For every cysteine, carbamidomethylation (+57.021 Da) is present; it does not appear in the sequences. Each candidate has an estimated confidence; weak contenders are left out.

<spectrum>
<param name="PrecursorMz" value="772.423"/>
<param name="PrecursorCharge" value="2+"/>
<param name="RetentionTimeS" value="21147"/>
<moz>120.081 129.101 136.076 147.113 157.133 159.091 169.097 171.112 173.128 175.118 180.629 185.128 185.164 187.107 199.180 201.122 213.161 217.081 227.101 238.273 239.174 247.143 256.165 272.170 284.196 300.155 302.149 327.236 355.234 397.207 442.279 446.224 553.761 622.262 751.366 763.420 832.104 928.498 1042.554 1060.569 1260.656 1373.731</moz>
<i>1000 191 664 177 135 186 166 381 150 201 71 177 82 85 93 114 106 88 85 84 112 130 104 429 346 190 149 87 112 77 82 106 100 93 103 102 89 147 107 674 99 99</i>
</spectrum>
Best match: VALAEPLVDFVDQK
Chance of being right: 0.90
Modifications: none | Monoisotopic mass: 1542.8294 Da | Share of listed intensity explained: 55% | Bond coverage: 6 of 13 | Protein match: type I protein arginine methyltransferase (TRIADDRAFT_49708, B3RLW0) | Protein positions: 181-194 | Observed mass: 1542.831 Da | Order not shown by the fragments: V1-A2, P6-V8, D9-Q13
Annotation: 147.113 = y1, 751.366 = y6, 1060.569 = y9, 1260.656 = y11, 1373.731 = y12, 171.112 = b2, 284.196 = b3, 355.234 = b4, 129.101 = y1-H2O, 1042.554 = y9-H2O, 327.236 = a4, 763.420 = precursor-H2O++, 157.133 = internal-AL-CO, 185.128 = internal-AL, 185.164 = internal-LV-CO, 213.161 = internal-LV, 227.101 = internal-EP, 247.143 = internal-FV, 256.165 = internal-ALA, 120.081 = imm. F

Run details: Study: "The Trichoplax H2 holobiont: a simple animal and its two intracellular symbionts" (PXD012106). The analysed material came from Trichoplax sp. H2. Conditions of this sample: material: whole animals. The proteins underwent trypsin digestion. Fragmentation was carried out by HCD, with Q Exactive as the instrument.